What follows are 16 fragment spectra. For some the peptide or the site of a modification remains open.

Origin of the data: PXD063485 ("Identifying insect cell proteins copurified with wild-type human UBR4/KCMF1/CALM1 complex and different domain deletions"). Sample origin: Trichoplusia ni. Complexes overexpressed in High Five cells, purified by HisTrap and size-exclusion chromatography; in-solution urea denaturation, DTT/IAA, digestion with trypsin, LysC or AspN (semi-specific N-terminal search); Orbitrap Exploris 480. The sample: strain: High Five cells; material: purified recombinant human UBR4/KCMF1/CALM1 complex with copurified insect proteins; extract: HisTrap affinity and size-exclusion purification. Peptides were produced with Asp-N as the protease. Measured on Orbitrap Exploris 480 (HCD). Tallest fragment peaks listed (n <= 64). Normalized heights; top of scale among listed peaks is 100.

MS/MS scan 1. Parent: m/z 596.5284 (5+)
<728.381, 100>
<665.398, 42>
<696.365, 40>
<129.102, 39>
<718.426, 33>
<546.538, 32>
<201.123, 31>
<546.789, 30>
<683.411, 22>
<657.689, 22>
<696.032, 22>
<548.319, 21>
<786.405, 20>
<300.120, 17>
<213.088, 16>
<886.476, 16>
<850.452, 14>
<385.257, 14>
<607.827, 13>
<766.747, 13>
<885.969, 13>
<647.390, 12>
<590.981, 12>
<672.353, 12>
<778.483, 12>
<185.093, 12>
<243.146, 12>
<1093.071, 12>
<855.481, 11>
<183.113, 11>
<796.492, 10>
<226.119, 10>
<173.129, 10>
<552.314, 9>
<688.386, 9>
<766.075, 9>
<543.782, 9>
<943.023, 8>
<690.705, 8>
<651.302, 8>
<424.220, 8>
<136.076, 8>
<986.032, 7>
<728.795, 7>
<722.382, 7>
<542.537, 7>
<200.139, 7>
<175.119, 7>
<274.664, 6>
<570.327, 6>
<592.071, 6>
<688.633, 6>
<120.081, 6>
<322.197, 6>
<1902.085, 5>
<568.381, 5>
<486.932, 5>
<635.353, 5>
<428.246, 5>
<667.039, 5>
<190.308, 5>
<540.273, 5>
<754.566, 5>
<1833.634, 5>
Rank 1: none found

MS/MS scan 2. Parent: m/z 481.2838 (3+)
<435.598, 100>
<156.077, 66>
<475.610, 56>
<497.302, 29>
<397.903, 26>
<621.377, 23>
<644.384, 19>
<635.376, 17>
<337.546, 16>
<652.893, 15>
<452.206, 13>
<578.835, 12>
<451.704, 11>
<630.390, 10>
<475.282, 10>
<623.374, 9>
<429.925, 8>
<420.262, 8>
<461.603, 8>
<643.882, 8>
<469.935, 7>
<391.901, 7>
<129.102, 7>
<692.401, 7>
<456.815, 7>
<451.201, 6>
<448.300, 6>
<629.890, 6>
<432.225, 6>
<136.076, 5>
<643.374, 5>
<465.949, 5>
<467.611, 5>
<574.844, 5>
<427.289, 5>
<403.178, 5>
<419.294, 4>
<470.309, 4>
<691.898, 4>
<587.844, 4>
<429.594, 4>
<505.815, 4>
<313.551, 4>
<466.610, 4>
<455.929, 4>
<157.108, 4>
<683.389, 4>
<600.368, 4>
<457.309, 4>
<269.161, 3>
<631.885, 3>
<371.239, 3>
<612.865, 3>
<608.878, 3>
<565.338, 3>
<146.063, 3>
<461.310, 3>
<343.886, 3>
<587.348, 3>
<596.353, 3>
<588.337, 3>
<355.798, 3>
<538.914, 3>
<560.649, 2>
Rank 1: unassigned

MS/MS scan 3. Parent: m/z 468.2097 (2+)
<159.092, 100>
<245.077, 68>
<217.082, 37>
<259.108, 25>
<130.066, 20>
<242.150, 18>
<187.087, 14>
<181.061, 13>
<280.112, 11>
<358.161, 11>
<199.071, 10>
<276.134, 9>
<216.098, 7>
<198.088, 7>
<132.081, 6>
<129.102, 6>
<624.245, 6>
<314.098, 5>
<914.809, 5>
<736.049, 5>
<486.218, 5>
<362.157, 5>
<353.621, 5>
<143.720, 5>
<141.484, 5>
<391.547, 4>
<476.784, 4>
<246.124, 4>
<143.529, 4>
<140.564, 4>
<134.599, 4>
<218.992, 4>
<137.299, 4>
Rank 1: DEIQSSWA
Chance of being right: 75%
Other possibilities: anything else [25%]
Fragment ions:
159.092 imm W
198.088 int QS-H2O
216.098 int QS
217.082 a2+
242.150 int IQ
245.077 b2+
276.134 y2+
358.161 b3+
486.218 b4+

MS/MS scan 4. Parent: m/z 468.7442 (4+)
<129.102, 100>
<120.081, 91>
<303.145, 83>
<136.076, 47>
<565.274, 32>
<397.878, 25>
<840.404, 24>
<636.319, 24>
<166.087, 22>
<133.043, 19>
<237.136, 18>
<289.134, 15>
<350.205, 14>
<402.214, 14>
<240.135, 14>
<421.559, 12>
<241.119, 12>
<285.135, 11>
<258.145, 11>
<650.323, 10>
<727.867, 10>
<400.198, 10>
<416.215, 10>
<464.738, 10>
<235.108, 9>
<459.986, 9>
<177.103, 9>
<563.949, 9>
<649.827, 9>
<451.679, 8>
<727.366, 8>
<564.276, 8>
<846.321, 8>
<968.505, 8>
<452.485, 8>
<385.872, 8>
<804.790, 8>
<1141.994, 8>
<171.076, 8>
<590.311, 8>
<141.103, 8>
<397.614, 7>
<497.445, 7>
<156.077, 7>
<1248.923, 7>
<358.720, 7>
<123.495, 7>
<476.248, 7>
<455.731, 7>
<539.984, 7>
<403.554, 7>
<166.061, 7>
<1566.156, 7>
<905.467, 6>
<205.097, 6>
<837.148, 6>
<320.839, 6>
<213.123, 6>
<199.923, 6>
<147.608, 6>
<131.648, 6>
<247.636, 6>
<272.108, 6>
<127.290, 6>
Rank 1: unidentified

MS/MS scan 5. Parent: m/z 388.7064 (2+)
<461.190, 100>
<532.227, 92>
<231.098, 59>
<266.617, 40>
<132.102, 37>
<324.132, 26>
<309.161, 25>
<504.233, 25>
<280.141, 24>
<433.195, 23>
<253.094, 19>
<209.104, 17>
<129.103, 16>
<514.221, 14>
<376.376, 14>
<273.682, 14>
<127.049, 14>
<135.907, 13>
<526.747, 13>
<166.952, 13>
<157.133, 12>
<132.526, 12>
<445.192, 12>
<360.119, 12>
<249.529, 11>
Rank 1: DHAHALI
Chance of being right: 80%
Other possibilities: anything else [20%]
Fragment ions:
132.102 y1+
209.104 int HA
231.098 b4++
253.094 b2+
266.617 b5++
280.141 int AHA
324.132 b3+
433.195 a4+
461.190 b4+
504.233 a5+
514.221 b5-H2O+
532.227 b5+

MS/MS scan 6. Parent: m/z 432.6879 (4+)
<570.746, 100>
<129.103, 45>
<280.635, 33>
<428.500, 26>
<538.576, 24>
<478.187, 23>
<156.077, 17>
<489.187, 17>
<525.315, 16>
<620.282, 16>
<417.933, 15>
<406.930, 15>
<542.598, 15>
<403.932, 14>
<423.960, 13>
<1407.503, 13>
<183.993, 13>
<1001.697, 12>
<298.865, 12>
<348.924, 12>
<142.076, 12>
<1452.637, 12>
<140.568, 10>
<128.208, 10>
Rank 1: DC(cam)RGVGKC(cam)C(cam)RRGC(cam)S
Chance of being right: 60%
Other possibilities: anything else [40%]
Fragment ions:
403.932 y13++++
478.187 y7++
489.187 b4+
570.746 y9++
620.282 y10++

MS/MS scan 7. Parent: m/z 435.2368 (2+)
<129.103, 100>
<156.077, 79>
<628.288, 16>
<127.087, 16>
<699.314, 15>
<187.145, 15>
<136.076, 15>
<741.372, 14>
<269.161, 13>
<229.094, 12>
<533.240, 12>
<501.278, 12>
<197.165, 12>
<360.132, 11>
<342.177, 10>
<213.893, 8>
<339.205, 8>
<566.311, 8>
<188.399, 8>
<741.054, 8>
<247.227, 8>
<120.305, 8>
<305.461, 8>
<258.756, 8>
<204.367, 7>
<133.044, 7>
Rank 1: not identified

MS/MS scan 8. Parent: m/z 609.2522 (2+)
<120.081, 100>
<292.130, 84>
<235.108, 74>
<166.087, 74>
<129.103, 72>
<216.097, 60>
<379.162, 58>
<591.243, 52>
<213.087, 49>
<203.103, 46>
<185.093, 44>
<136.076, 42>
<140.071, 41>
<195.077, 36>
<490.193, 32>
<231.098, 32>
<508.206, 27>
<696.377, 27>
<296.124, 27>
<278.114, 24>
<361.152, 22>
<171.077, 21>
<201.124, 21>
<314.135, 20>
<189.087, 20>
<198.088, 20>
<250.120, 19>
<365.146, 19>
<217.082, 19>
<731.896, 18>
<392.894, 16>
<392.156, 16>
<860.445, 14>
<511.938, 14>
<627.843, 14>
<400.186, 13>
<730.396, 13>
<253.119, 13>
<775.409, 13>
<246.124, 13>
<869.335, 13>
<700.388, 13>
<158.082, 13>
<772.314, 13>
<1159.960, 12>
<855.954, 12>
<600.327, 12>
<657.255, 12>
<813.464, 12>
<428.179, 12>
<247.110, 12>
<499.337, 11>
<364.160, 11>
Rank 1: no confident match

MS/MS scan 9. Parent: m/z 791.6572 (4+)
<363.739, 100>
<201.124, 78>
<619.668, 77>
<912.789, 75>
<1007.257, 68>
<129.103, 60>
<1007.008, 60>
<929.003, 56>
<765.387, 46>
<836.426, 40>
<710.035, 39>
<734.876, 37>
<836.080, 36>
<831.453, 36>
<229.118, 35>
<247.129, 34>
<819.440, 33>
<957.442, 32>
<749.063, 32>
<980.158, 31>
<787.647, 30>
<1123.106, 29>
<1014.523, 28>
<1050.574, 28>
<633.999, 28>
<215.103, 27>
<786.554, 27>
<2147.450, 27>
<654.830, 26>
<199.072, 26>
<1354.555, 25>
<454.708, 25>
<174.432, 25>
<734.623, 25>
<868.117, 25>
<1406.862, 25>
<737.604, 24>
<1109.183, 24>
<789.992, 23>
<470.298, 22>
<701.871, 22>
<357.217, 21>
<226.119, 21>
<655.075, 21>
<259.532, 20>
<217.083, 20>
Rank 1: unassigned

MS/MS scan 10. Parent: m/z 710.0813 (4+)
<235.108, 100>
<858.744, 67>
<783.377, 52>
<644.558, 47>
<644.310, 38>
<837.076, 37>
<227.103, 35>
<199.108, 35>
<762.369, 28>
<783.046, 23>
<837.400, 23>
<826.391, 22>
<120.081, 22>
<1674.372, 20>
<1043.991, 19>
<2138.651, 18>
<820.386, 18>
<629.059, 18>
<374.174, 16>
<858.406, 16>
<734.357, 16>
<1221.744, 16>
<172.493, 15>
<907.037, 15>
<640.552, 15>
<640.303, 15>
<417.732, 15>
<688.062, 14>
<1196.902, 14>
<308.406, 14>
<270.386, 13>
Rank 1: no reliable match

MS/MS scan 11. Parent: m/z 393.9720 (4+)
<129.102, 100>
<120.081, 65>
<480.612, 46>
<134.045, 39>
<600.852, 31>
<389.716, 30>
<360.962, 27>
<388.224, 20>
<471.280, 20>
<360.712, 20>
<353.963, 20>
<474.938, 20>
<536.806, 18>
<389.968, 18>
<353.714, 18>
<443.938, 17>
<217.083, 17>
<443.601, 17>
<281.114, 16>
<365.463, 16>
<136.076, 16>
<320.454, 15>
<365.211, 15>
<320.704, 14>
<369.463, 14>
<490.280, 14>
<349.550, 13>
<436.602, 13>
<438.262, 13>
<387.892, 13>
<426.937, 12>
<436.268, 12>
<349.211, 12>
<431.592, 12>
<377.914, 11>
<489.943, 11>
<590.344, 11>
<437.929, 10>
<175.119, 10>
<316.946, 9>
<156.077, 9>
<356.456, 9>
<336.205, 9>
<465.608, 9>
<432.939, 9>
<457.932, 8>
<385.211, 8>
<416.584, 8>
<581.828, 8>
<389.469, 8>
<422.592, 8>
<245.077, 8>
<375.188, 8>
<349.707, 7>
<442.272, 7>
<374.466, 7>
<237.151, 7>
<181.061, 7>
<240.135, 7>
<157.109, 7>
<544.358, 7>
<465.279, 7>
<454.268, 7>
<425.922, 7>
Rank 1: DEKKKRTHRIFD
Chance of being right: 90%
Other possibilities: -
PTMs: none
Elemental formula: C68H113N23O20
Precursor mass error: +3.6 ppm
Matched intensity: 36%
Order taken from the database: D1-E2, K5-R9
Fragment ions:
120.081 imm F
134.045 y1+
217.083 a2+
245.077 b2+
281.114 y2+
389.469 precursor-H2O++++
389.716 precursor-NH3++++
389.968 precursor-NH3++++ isotope
431.592 b10+++
443.601 y10+++
443.938 y10+++ isotope
480.612 b11+++
536.806 y8++
581.828 b9-NH3++
590.344 b9++
600.852 y9++

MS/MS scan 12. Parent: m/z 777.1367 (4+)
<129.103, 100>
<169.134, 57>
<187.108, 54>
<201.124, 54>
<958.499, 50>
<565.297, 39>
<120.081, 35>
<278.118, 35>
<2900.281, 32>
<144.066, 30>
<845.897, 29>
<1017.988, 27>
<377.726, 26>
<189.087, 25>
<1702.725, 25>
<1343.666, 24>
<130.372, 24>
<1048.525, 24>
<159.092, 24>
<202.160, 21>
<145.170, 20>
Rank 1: DTTVKVWQLGSSISNFTLEGHEKGVNC(cam)V
Chance of being right: 60%
Other possibilities: anything else [40%]
Fragment ions:
120.081 imm F
159.092 imm W
189.087 a2+
278.118 y2+
845.897 y15++
958.499 b8+
1017.988 y19++

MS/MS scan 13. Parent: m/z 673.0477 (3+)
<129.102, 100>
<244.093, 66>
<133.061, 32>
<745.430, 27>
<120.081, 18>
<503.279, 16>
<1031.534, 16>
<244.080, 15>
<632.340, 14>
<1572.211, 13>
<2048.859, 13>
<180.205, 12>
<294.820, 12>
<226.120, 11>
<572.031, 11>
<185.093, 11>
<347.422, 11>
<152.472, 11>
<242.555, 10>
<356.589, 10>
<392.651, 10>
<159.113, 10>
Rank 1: DQFKLLKISVDQVKDQI
Chance of being right: 90%
Other possibilities: -
PTMs: none
Elemental formula: C91H153N23O28
Precursor mass error: -2.1 ppm
Matched intensity: 35%
Order taken from the database: D1-Q2, F3-L5, K7-I8, S9-V13, K14-I17
Fragment ions:
120.081 imm F
244.093 b2+
503.279 y4+
632.340 b5+
745.430 b6+
1031.534 y9+

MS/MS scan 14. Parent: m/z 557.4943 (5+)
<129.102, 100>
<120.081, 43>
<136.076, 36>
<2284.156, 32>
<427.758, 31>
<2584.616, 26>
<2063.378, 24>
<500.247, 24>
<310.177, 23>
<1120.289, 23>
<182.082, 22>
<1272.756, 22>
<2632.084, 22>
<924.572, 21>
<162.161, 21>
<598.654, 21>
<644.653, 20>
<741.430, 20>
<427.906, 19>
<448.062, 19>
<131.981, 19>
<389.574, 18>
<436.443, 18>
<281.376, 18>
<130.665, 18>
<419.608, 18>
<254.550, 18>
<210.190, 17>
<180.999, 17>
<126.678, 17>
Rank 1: DVRELKLGASFTNNKASQYHTIKY
Chance of being right: 60%
Other possibilities: anything else [40%]
Fragment ions:
120.081 imm F
136.076 imm Y
182.082 y1+
310.177 y2+
427.758 b7++
500.247 b4+
741.430 b6+

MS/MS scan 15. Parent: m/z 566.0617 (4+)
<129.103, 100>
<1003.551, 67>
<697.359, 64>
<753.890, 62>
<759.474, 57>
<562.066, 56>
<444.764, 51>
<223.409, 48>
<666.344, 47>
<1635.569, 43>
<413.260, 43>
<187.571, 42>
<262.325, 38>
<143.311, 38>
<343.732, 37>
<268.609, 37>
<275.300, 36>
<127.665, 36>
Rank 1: not identified

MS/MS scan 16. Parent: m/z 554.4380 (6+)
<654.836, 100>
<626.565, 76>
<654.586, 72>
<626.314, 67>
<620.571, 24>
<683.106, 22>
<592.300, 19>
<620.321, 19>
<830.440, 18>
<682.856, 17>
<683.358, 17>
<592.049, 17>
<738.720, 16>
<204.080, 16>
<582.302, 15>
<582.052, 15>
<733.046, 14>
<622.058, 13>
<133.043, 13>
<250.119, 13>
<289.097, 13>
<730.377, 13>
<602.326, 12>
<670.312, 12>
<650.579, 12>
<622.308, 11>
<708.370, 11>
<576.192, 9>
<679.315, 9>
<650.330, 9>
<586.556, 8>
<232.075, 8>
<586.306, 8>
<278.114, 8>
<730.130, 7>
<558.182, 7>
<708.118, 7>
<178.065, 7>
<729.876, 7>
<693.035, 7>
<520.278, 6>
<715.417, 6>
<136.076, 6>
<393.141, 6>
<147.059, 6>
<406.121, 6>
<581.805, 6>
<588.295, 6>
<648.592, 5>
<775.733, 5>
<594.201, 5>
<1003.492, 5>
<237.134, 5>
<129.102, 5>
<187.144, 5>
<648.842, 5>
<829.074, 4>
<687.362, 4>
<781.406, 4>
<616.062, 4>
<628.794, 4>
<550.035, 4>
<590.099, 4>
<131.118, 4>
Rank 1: none found